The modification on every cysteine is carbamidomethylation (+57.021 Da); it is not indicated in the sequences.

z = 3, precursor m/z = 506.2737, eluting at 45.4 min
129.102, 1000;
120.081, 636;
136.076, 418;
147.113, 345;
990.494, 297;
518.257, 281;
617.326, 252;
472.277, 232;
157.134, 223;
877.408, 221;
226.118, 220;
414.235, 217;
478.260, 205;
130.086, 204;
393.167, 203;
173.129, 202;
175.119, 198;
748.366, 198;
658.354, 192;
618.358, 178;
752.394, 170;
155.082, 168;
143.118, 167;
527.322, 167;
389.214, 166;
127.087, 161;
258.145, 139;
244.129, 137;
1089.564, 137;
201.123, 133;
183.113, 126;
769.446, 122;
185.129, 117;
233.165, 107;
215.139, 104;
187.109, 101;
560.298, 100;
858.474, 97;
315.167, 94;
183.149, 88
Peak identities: 147.113 (y1 +K), 389.214 (y3 +NQ), 518.257 (y4 +E), 617.326 (y5 +V), 748.366 (y6 +M), 877.408 (y7 +E), 990.494 (y8 +I), 1089.564 (y9 +V), 185.129 (b2 +IA), 527.322 (b5 +DKV), 769.446 (b7 +IE), 129.102 (y1-H2O), 130.086 (y1-NH3), 258.145 (y2-NH3), 157.134 (a2), 315.167 (int ADK), 414.235 (int ADKV)
Likeliest peptide: IADKVIEMVENQK
Match probability: 0.99
Mods: none
Elemental formula: C65H113N17O22S
Theoretical neutral mass: 1515.7967 Da
Error: +1.7 ppm
Matched intensity: 49%
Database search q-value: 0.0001
Neutral mass: 1515.799 Da
Residues the ladder does not order: I1-A2, D3-K4, N11-Q12

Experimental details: Sample conditions: organism: Metallosphaera javensis; material: whole cells; treatment: none (host monoculture). Proteolysis was carried out with trypsin. Instrument: Orbitrap Exploris 480, HCD.